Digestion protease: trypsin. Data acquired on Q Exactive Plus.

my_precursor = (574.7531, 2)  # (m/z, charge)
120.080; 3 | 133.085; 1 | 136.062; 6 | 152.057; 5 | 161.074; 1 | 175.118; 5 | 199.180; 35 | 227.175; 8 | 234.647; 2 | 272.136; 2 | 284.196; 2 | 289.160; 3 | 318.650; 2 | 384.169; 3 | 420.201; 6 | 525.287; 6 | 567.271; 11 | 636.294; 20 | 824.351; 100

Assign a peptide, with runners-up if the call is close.
LLGMS[Phospho]FMNR
Est. probability: 99%
Runners-up: nothing close

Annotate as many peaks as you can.
120.08 [imm(F)], 175.12 [y1], 199.18 [a2], 227.18 [b2], 272.14 [y2-NH3], 284.20 [b3], 289.16 [y2], 318.65 [y5-H3PO4(2+)], 384.17 [y6-H3PO4(2+)], 420.20 [y3], 567.27 [y4], 636.29 [y5-H3PO4], 824.35 [y7-H3PO4]

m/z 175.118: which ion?
The ion y1 gives the peak at m/z 175.118; it corresponds to the last residue (R), charge 1+.

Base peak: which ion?
The signal at m/z 824.351 corresponds to y7-H3PO4, namely the last 7 residues (GMSFMNR), charge 1+ after loss of phosphoric acid.

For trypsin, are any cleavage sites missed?
None were missed.